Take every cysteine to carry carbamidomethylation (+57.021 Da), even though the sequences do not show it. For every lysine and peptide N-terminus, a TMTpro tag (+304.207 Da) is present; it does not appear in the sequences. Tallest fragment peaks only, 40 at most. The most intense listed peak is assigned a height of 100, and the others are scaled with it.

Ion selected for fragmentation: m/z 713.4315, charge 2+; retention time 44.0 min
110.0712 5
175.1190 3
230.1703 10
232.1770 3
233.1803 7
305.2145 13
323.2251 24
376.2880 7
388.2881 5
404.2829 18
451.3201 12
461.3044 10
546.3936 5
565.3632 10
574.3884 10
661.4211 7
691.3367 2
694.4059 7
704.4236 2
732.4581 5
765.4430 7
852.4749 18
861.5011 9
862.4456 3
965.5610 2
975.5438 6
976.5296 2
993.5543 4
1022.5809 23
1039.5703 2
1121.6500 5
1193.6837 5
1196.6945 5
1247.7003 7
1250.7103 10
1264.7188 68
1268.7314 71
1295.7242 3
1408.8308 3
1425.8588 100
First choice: VGISAENK
P(correct): 0.99
Calculated monoisotopic mass: 1424.8484 Da | Bond coverage: 7 of 7 | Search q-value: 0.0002 | Protein match: NEFA-interacting nuclear protein NIP30 (Psme3ip1, Q6AY90) | Species: Rattus norvegicus | Neutral mass: 1424.848 Da
Annotated peaks:
tag ion	305.2145
a1	376.2880
b1	404.2829
y1	451.3201
b2	461.3044
a3	546.3936
y2	565.3632
b3	574.3884
b4	661.4211
y3	694.4059
parent-H2O++	704.4236
b5	732.4581
y4	765.4430
y5	852.4749
b6	861.5011
y6	965.5610
b7	975.5438
y7	1022.5809
parent	1425.8588

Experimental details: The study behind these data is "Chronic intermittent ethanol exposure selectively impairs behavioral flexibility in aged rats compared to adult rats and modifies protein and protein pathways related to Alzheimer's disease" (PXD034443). Species: Rattus norvegicus. Experimental condition: material: hippocampus; time: aged (70 weeks old at start); tmt mix: ethanol gavage and water gavage rats; fraction: 6. Protease for the digest: trypsin. MS instrument: Q Exactive HF.